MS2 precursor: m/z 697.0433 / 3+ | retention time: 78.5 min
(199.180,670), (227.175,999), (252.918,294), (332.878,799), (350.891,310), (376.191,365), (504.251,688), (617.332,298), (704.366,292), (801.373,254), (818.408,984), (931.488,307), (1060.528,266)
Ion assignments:
- y3+, 376.191
- y4+, 504.251
- y5+, 617.332
- y6+, 704.366
- y7+, 818.408
- y8+, 931.488
- y9+, 1060.528
- b2+, 227.175
- y7-NH3+, 801.373
- a2+, 199.180
Interpretation: LLISVSDLTSEINSLQSNR [high]
Modified residues: none | Bonds covered: 8 of 18 | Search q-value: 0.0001 | Source protein: Nuclear migration protein NUM1 (NUM1, Q00402) | Protein's organism: Saccharomyces cerevisiae | Precursor neutral mass: 2088.108 Da | Residues whose order the peaks leave open: I3-S10, S17-R19

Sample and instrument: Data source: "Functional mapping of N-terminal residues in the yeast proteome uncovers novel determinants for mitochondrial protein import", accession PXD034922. Organism of origin: Saccharomyces cerevisiae. Conditions of this sample: strain: BY4741; material: cells; genotype: NAT3-protein A tagged; treatment: bait Nat3p (NatB); extract: IgG affinity purification of translating ribosomes (sel-TRAP). Proteins were proteolysed with trypsin. MS2 spectra: HCD, acquired on Q Exactive.